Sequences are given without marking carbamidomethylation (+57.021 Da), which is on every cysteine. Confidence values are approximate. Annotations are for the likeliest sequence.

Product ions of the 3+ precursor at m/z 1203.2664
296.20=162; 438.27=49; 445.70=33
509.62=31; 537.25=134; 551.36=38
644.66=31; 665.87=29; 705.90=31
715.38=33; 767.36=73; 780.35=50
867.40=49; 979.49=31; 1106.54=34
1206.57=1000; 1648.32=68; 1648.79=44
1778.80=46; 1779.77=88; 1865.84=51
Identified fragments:
y11: 1206.57
b3-H2O: 296.20
y5: 537.25
y7: 767.36
y17: 1865.84
internal PLLN: 438.27
y16: 1778.80
internal PLLNL: 551.36
Top hit: ITVPLLNLVADEDHLVSPECSVPLNDMVSSTDK (60%)

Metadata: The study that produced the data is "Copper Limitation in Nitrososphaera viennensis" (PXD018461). The biological material was derived from Nitrososphaera viennensis EN76. The proteins were cleaved with trypsin. Instrument = Q Exactive Plus. Peaks come from MaxQuant's processed lists, in which most multiply charged fragments are given as 1+.